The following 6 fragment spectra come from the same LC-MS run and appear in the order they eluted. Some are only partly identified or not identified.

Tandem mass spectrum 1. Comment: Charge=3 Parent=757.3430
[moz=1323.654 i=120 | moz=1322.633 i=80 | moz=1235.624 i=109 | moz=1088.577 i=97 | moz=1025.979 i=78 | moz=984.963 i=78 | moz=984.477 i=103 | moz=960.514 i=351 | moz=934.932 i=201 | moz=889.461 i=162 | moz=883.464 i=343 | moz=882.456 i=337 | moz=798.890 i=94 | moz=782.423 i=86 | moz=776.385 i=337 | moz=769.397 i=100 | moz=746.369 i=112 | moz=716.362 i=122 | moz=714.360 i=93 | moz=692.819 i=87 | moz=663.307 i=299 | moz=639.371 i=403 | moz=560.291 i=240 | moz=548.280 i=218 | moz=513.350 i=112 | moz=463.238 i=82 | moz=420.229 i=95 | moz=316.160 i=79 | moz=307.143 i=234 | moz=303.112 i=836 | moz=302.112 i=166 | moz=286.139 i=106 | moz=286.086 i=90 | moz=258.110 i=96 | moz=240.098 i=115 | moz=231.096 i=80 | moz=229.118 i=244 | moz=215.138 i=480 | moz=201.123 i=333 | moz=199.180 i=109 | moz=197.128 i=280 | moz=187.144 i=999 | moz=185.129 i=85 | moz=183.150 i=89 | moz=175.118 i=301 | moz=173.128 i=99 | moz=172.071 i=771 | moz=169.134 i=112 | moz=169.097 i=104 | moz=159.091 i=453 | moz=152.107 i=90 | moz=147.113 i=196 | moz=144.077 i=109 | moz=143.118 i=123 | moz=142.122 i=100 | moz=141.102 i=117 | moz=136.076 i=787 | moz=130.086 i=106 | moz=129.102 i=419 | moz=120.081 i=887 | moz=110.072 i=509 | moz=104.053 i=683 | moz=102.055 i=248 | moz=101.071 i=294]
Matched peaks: 147.113 is y1, 548.280 is y4, 663.307 is y5, 776.385 is y6, 889.461 is y7, 960.514 is y8, 1088.577 is y9, 1235.624 is y10, 172.071 is b2, 303.112 is b3, 129.102 is y1-H2O, 130.086 is y1-NH3, 286.086 is b3-NH3, 144.077 is a2, 185.129 is AI internal, 201.123 is VE-CO internal, 229.118 is VE internal, 302.112 is DW internal, 101.071 is immonium Q, 102.055 is immonium E, 104.053 is immonium M, 110.072 is immonium H, 120.081 is immonium F, 136.076 is immonium Y, 159.091 is immonium W
Top hit: NGMVEDWDSFQAILDHTYK via the M+1 peak
ID confidence: fair
Next best: NGMVEDWDSFQ(deam)AILDHTYK (speculative)
The extra dalton could be deamidation or an isotope peak.
Species: Mus musculus

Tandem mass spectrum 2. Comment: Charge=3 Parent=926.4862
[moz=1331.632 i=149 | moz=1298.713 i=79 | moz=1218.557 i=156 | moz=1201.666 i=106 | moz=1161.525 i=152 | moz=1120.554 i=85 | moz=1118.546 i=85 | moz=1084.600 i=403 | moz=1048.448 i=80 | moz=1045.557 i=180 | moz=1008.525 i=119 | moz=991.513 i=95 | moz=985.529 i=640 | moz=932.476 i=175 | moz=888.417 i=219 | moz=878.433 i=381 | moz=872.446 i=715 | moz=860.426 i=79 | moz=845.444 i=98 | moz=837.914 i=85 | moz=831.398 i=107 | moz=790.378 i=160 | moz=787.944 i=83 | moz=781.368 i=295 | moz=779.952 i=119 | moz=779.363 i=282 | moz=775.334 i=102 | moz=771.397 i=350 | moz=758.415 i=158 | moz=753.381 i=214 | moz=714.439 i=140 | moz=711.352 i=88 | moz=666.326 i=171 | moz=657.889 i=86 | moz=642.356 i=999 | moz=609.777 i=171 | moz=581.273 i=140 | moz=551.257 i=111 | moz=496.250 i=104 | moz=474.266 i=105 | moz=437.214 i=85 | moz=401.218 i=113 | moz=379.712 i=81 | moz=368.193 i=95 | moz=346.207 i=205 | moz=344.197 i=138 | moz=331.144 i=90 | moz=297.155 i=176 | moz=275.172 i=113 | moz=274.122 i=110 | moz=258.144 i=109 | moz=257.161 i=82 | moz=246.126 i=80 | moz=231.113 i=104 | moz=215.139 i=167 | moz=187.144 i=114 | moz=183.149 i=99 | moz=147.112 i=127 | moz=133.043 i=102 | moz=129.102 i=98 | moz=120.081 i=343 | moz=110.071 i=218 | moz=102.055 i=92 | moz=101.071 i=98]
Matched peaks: 147.112 is y1, 275.172 is y2, 346.207 is y3, 474.266 is y4, 642.356 is y6, 771.397 is y7, 872.446 is y8, 985.529 is y9, 1084.600 is y10, 1298.713 is y12, 779.952 is y14^2, 775.334 is b7, 888.417 is b8, 1048.448 is b9, 1161.525 is b10, 581.273 is b10^2, 1218.557 is b11, 609.777 is b11^2, 1331.632 is b12, 666.326 is b12^2, 790.378 is b14^2, 129.102 is y1-H2O, 257.161 is y2-H2O, 258.144 is y2-NH3, 753.381 is y7-H2O, 781.368 is b14-H2O^2, 837.914 is b15-H2O^2, 860.426 is a8, 187.144 is TL-CO internal, 215.139 is TL internal, 246.126 is IC(cam)-CO internal, 274.122 is IC(cam) internal, 297.155 is PAQ internal, 331.144 is C(cam)LG internal, 368.193 is PAQA internal, 496.250 is PAQAQ internal, 101.071 is immonium Q, 102.055 is immonium E, 110.071 is immonium H, 120.081 is immonium F, 133.043 is immonium C(cam)
Top hit: GPPQHEEIC(cam)LGLFTLVLTEPAQAQK via the M+1 peak
ID confidence: firm
Chemical formula: C124H198N32O38S | Calculated monoisotopic mass: 2775.4266 Da | Share of listed intensity explained: 73% | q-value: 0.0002 | Species: Mus musculus

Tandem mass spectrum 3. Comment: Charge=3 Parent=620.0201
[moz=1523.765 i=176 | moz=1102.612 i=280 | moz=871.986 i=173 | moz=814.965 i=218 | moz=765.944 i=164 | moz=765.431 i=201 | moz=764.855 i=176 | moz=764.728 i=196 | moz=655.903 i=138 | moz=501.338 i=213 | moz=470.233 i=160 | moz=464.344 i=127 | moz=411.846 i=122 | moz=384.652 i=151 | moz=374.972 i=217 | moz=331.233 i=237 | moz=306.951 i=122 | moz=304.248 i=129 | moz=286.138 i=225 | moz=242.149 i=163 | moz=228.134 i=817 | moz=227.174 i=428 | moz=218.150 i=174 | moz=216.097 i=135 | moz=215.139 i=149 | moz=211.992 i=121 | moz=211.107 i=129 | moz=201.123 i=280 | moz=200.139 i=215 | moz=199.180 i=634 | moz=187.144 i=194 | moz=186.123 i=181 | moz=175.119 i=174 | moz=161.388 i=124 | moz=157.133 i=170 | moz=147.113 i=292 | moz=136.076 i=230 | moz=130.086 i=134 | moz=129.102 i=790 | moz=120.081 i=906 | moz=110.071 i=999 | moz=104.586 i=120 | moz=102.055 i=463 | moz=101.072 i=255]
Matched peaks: 147.113 is y1, 218.150 is y2, 331.233 is y3, 501.338 is y5, 1102.612 is y10, 765.431 is y14^2, 814.965 is y15^2, 871.986 is y16^2, 228.134 is b2, 129.102 is y1-H2O, 130.086 is y1-NH3, 201.123 is y2-NH3, 211.107 is b2-NH3, 200.139 is a2, 286.138 is VGE internal, 102.055 is immonium E
Top hit: INVGEIKMEDILAVLAK via the M+2 peak
ID confidence: good
Chemical formula: C83H146N20O25S | Calculated monoisotopic mass: 1855.0489 Da | Share of listed intensity explained: 41% | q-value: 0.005 | Species: Mus musculus

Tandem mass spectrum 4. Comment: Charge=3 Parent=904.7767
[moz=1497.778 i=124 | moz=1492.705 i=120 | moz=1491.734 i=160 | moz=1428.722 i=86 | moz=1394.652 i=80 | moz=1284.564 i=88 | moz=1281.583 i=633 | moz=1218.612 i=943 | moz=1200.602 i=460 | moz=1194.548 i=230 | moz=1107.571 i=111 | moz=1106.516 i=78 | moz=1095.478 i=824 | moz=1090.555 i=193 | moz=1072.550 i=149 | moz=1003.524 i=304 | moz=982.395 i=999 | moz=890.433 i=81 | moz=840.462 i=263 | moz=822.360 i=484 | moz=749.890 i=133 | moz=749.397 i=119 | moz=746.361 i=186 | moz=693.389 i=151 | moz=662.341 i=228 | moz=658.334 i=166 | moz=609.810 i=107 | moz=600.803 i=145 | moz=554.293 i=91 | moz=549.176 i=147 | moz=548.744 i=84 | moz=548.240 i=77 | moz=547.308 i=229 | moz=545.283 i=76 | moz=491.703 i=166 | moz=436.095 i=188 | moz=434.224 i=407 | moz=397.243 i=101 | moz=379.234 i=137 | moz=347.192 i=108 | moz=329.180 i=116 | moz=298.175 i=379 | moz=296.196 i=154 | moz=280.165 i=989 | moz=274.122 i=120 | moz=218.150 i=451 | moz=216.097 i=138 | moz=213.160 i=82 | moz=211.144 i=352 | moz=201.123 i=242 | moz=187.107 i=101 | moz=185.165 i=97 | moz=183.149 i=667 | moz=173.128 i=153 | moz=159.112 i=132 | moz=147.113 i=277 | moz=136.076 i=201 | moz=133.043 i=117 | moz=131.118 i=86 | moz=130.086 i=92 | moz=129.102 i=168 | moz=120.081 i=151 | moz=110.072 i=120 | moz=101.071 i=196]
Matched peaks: 147.113 is y1, 218.150 is y2, 347.192 is y3, 434.224 is y4, 547.308 is y5, 662.341 is y6, 822.360 is y7, 982.395 is y8, 491.703 is y8^2, 1095.478 is y9, 548.240 is y9^2, 1194.548 is y10, 1281.583 is y11, 1394.652 is y12, 746.361 is y13^2, 201.123 is b2, 693.389 is b6, 840.462 is b7, 1003.524 is b8, 1090.555 is b9, 1218.612 is b10, 609.810 is b10^2, 658.334 is b11^2, 129.102 is y1-H2O, 130.086 is y1-NH3, 329.180 is y3-H2O, 296.196 is b3-H2O, 1072.550 is b9-H2O, 1200.602 is b10-H2O, 600.803 is b10-H2O^2, 1497.778 is b13-H2O, 173.128 is a2, 159.112 is SV-CO internal, 183.149 is PL-CO internal, 185.165 is VL-CO internal, 187.107 is SV internal, 211.144 is PL internal, 213.160 is VL internal, 216.097 is SQ internal, 274.122 is LC(cam) internal, 280.165 is PLS-H2O internal, 298.175 is PLS internal, 397.243 is PLSV internal, 436.095 is C(cam)C(cam)D internal, 549.176 is LC(cam)C(cam)D internal, 101.071 is immonium Q, 110.072 is immonium H, 120.081 is immonium F, 133.043 is immonium C(cam), 136.076 is immonium Y, 548.744 is y9^2 iso1
Top hit: LSLLEHFYSQPLSVLC(cam)C(cam)DLSEAK via the M+3 peak
ID confidence: firm
Chemical formula: C120H189N29O38S2 | Calculated monoisotopic mass: 2708.3190 Da | Share of listed intensity explained: 91% | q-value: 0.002 | Species: Mus musculus

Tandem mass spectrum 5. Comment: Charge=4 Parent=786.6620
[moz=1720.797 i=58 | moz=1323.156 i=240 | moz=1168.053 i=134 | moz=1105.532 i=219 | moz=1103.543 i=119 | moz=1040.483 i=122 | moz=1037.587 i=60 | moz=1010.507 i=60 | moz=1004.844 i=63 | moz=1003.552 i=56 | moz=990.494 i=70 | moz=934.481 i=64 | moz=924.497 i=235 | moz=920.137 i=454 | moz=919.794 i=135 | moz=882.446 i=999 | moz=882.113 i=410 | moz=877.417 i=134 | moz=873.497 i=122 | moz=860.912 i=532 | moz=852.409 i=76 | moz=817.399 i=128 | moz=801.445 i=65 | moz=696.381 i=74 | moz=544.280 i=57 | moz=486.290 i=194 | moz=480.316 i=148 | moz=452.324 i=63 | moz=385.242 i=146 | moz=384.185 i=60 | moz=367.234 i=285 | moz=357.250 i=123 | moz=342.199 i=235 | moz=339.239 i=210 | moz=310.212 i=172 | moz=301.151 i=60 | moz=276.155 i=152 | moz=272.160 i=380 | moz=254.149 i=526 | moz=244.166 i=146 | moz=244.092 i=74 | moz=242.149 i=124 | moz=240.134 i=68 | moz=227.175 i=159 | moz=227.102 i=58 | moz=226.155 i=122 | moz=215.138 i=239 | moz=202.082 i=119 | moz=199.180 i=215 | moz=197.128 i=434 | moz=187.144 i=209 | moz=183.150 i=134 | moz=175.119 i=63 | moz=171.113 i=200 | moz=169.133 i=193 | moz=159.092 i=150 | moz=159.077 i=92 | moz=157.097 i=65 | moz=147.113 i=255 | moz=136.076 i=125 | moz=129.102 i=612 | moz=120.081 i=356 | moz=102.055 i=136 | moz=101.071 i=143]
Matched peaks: 147.113 is y1, 276.155 is y2, 877.417 is y7, 990.494 is y8, 1105.532 is y9, 1720.797 is y14, 860.912 is y14^2, 1103.543 is y18^2, 1168.053 is y19^2, 882.113 is y22^3, 919.794 is y23^3, 171.113 is b2, 272.160 is b3, 385.242 is b4, 129.102 is y1-H2O, 852.409 is y14-NH3^2, 254.149 is b3-H2O, 367.234 is b4-H2O, 480.316 is b5-H2O, 244.166 is a3, 357.250 is a4, 310.212 is LPV internal, 342.199 is VIE internal, 102.055 is immonium E, 120.081 is immonium F, 882.446 is y22^3 iso1, 920.137 is y23^3 iso1
Top hit: LGTLLPVIEKEIDPENFKDIIEETEEK via the M+2 peak
ID confidence: good
Chemical formula: C141H229N31O49 | Calculated monoisotopic mass: 3140.6380 Da | Share of listed intensity explained: 60% | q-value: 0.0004 | Species: Mus musculus

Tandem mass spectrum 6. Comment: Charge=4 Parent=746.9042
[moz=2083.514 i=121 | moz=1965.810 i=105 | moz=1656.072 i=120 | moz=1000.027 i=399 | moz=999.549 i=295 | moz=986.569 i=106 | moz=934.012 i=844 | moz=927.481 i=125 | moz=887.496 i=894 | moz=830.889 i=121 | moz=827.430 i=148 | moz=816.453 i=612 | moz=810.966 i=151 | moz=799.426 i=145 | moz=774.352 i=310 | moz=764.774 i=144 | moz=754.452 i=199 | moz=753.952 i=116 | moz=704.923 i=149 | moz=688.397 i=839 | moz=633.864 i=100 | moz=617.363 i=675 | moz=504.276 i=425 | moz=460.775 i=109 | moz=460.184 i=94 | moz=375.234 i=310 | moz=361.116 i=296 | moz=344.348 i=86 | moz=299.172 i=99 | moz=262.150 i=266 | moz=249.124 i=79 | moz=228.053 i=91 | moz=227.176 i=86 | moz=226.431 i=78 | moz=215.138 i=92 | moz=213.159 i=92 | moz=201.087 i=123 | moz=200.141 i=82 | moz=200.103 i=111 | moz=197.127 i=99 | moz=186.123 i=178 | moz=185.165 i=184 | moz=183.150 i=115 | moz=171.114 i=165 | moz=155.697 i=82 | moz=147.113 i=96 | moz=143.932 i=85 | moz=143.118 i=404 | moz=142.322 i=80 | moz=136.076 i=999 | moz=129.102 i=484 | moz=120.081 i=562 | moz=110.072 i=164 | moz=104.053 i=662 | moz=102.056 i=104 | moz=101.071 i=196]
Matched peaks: 262.150 is y2, 375.234 is y3, 504.276 is y4, 617.363 is y5, 688.397 is y6, 816.453 is y7, 887.496 is y8, 986.569 is y9, 213.159 is b2, 753.952 is b14^2, 810.966 is b16^2, 934.012 is b18^2, 999.549 is b19^2, 799.426 is y7-NH3, 185.165 is a2, 143.118 is LG-CO internal, 171.114 is LG internal, 186.123 is GK internal, 200.103 is AQ internal, 227.176 is II internal, 299.172 is VAQ internal, 361.116 is GGMD internal, 101.071 is immonium Q, 102.056 is immonium E, 104.053 is immonium M, 754.452 is b14^2 iso1
Top hit: VLGKPLGLKDC(cam)IIVGGMDMVAQALELSR via the M+1 peak
ID confidence: good
Chemical formula: C130H227N35O38S3 | Calculated monoisotopic mass: 2982.6068 Da | Share of listed intensity explained: 61% | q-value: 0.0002 | Species: Mus musculus

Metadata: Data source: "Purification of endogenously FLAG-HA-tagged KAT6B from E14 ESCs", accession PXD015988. Taxon: Mus musculus. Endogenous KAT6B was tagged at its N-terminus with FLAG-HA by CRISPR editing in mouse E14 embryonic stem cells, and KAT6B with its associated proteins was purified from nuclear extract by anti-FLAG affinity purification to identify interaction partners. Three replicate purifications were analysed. Sample details: strain: E14 embryonic stem cells; material: nuclear extract; genotype: endogenous N-terminal FLAG-HA-tagged Kat6b; treatment: FLAG affinity purification, bait KAT6B; extract: anti-FLAG pull-down eluate, in-gel trypsin digest. Peptides were produced with trypsin as the protease. The peptide ions were fragmented by HCD; the mass spectrometer was Orbitrap Fusion Lumos.